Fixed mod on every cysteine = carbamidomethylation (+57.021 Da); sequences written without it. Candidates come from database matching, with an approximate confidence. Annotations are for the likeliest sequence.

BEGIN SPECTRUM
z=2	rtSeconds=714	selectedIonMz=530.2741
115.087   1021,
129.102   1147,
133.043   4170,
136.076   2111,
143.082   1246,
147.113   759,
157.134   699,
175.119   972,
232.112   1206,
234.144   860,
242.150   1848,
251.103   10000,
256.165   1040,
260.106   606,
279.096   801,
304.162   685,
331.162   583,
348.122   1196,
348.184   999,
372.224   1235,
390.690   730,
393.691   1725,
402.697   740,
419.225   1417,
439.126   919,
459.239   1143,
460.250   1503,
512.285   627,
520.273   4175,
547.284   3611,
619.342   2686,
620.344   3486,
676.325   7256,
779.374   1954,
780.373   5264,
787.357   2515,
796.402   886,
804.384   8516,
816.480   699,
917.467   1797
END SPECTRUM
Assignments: 175.12 y1, 304.16 y2, 460.25 y4, 547.28 y5, 676.33 y6, 804.38 y7, 402.70 y7^2+, 917.47 y8, 459.24 y8^2+, 143.08 b2, 256.17 b3, 787.36 y7-NH3, 393.69 y7-H2O^2+, 115.09 a2
Proposed sequence: AAIQESGVER (99%)
Share of listed intensity explained: 40%; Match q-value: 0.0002; Organism: Mus musculus; Peptide ends: one end was not made by the enzyme; Residues the ladder does not order: G7-V8

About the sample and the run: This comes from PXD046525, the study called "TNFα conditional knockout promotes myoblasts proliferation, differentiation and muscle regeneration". Taxonomy: Mus musculus. Experimental condition: material: primary myoblasts; genotype: floxed control (Tnf flox); time: 2 days differentiation; extract: cytoplasmic protein fraction. Protein digestion was performed with trypsin. MS/MS on Orbitrap Exploris 480, fragmentation by HCD.